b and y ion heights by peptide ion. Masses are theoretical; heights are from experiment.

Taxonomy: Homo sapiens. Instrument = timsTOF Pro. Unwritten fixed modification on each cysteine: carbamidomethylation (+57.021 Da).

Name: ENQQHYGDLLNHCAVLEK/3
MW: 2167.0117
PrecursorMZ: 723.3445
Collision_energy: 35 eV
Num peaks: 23
244.093 47 b_2
389.239 23 y_3
485.742 74 y_8 2+
486.694 100 b_8 2+
488.308 87 y_4
559.345 25 y_5
598.826 58 y_10 2+
637.269 11 b_5
684.851 68 y_12 2+
719.376 12 y_6
725.329 22 b_12 2+
766.382 92 y_13 2+
800.332 29 b_6
834.912 73 y_14 2+
840.863 40 b_14 2+
856.435 12 y_7
890.397 29 b_15 2+
898.941 26 y_15 2+
946.939 26 b_16 2+
970.477 11 y_8
972.381 24 b_8
1011.460 47 b_17 2+
1085.465 72 b_9

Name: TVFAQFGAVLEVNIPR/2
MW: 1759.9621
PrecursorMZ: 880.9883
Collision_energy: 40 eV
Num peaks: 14
385.256 69 y_3
419.229 86 b_4
499.299 95 y_4
547.287 95 b_5
598.367 95 y_5
694.356 86 b_6
727.410 71 y_6
822.414 100 b_8
840.494 95 y_7
939.562 24 y_8
1010.599 57 y_9
1067.621 64 y_10
1214.689 90 y_11
1262.678 88 b_12

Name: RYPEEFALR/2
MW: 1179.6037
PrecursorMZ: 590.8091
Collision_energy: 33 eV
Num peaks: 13
288.203 53 y_2
320.172 61 b_2
359.240 26 y_3
506.309 62 y_4
546.267 62 b_4
635.351 72 y_5
675.310 56 b_5
764.394 72 y_6
822.378 24 b_6
861.446 49 y_7
893.415 51 b_7
1006.499 25 b_8
1024.510 100 y_8

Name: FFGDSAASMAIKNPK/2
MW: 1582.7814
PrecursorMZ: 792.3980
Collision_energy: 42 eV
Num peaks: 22
244.166 100 y_2
295.144 30 b_2
352.166 36 b_3
358.208 61 y_3
467.193 54 b_4
486.303 69 y_4
554.225 44 b_5
599.388 25 y_5
625.262 68 b_6
670.425 39 y_6
696.299 53 b_7
783.331 36 b_8
801.465 41 y_7
888.497 82 y_8
914.371 9 b_9
959.534 34 y_9
1030.571 37 y_10
1117.603 53 y_11
1232.630 18 y_12
1289.652 50 y_13
1340.630 10 b_13
1436.720 9 y_14

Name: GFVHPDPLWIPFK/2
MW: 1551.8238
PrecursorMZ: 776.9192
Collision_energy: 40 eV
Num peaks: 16
294.181 23 y_2
304.166 30 b_3
391.234 100 y_3
441.224 42 b_4
504.318 14 y_4
653.304 32 b_6
690.397 8 y_5
750.357 10 b_7
803.481 15 y_6
863.441 20 b_8
900.534 15 y_7
1015.561 24 y_8
1049.520 24 b_9
1112.614 13 y_9
1162.604 20 b_10
1249.673 4 y_10

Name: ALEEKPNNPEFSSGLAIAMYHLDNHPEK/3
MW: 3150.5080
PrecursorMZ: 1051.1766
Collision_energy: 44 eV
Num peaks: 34
314.171 58 b_3
373.208 58 y_3
443.214 30 b_4
448.727 45 b_8 2+
495.244 25 y_8 2+
571.309 89 b_5
576.775 24 y_9 2+
624.310 70 y_5
642.296 33 y_10 2+
668.361 69 b_6
677.814 68 y_11 2+
678.825 32 b_12 2+
734.356 44 y_12 2+
739.337 42 y_6
750.852 63 b_14 2+
807.394 11 b_15 2+
826.417 100 y_14 2+
842.912 66 b_16 2+
852.421 58 y_7
896.447 54 b_8
899.455 46 b_17 2+
1000.493 54 b_19 2+
1122.543 53 b_10
1128.541 75 y_20 2+
1152.543 12 y_9
1207.096 31 b_22 2+
1264.610 37 b_23 2+
1269.611 27 b_11
1283.584 31 y_10
1291.111 23 y_23 2+
1354.621 22 y_11
1355.158 45 y_24 2+
1356.643 48 b_12
1390.161 26 b_25 2+